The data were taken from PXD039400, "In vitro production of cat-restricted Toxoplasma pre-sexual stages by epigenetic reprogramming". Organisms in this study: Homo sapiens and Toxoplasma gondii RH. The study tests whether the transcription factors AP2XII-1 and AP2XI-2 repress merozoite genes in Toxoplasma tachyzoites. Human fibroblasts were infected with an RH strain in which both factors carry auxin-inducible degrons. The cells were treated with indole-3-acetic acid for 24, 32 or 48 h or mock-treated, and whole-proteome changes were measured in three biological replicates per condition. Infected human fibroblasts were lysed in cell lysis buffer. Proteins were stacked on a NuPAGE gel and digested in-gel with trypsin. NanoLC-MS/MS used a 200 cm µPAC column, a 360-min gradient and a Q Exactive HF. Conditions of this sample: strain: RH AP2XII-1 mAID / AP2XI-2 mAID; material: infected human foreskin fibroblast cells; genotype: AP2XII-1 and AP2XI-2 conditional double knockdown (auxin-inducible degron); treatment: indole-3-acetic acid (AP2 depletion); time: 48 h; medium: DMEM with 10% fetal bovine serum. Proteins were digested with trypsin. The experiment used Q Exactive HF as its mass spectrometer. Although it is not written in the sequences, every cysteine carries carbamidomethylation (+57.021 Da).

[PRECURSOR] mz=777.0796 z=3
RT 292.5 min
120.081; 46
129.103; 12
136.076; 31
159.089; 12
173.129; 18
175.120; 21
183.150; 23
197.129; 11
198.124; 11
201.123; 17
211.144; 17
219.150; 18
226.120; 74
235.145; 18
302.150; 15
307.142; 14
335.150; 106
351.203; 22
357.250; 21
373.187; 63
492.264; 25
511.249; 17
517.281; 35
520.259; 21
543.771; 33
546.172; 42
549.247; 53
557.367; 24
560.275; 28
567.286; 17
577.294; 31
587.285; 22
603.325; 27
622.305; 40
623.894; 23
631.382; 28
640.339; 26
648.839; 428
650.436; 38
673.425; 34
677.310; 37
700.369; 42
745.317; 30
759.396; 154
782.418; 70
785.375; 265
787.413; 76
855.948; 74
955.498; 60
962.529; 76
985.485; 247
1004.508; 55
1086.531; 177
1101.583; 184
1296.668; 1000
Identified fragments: y1 175.120 | y2 335.150 | y4 549.247 | y6 785.375 | y8 985.485 | y9 1086.531 | y9²⁺ 543.771 | y11 1296.668 | y11²⁺ 648.839 | y14²⁺ 782.418 | y15²⁺ 855.948 | y11-NH3²⁺ 640.339 | a2 219.150 | internal SI-CO 173.129 | internal PL-CO 183.150 | internal VP 197.129 | internal PQ-CO 198.124 | internal SI 201.123 | internal PL 211.144 | internal PQ 226.120 | internal FGP 302.150 | internal PQF 373.187 | imm F 120.081
Putative peptide: FVPQFFGPLPLTSIHVVDCR [0.90]
Chemical formula: C110H165N27O27S
Calculated mass: 2328.2089 Da
Precursor error: +3.5 ppm
Explained intensity: 68%
Bonds covered: 9 of 19
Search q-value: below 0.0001